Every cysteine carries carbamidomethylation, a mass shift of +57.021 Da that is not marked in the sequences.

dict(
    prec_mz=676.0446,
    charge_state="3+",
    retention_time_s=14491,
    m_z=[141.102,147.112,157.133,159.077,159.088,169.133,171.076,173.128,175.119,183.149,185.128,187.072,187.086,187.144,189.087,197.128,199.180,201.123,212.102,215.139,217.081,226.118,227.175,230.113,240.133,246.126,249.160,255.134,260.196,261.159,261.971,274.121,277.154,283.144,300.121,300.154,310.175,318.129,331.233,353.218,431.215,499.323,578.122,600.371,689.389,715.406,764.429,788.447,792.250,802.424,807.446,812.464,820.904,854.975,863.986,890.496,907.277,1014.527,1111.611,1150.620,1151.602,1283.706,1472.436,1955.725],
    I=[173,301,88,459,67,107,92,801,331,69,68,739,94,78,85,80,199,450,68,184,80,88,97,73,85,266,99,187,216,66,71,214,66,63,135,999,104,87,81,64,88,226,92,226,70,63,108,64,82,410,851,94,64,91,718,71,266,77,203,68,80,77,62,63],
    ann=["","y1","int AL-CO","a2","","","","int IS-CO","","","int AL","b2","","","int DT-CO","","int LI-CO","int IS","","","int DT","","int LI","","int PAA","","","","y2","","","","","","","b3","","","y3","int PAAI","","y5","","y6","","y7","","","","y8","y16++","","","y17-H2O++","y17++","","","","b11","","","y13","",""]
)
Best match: DALISSRPISALSDTPAAIK
Conf.: 99%
Mods: none; Formula: C88H152N24O30; Calculated monoisotopic mass: 2025.1106 Da; Intensity explained: 65%

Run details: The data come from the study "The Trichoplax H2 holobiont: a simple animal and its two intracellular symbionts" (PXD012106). The sample analysed here came from Trichoplax sp. H2. Experimental condition: material: whole animals. Digestion was done with trypsin. Note that the data were acquired on Q Exactive with HCD fragmentation.